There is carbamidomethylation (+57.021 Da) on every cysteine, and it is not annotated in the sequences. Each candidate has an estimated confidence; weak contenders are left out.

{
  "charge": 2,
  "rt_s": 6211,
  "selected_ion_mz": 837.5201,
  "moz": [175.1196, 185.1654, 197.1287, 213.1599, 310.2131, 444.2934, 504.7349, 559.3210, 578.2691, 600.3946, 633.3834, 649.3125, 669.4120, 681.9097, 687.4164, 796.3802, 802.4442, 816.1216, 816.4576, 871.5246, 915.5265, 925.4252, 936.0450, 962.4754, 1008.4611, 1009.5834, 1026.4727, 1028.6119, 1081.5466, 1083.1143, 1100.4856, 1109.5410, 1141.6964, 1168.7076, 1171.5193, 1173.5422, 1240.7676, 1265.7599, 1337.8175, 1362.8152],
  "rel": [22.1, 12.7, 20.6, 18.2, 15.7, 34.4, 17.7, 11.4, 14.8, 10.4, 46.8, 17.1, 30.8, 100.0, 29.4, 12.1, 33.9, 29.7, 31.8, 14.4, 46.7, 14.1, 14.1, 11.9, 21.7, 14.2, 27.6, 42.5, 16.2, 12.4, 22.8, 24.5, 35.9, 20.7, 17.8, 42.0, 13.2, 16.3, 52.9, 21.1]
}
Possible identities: {"VLVPPPVTSVAAALALR": "fairly high, 90%"}
Mods: none
Protein match: FAS1 domain-containing protein (CHLRE_12g492700v5, A0A2K3D1W1)
Organism: Chlamydomonas reinhardtii
Order not shown by the fragments: V1-L2, P6-L16
Peak assignments: y1 = 175.1196, y12 = 1168.7076, y13 = 1265.7599, y13 2+ = 633.3834, y14 = 1362.8152, y14 2+ = 681.9097, b2 = 213.1599, a2 = 185.1654, internal LVP = 310.2131
Probable second peptide in the scan: RM[+15.9949]PTFFETFPVLLLDKDGIVR, charge 3, m/z 837.45; its peaks: y4 = 444.2934, y5 = 559.3210, b5 = 649.3125, y6 = 687.4164, b6 = 796.3802, y7 = 802.4442, y8 = 915.5265, b7 = 925.4252, b8 = 1026.4727, y9 = 1028.6119, y10 = 1141.6964, b9 = 1173.5422, y11 = 1240.7676, y12 = 1337.8175

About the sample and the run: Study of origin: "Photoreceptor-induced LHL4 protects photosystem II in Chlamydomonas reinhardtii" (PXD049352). Sample source (organism): Chlamydomonas reinhardtii. Digested with trypsin. The mass spectrometer used for acquisition was Orbitrap Exploris 480.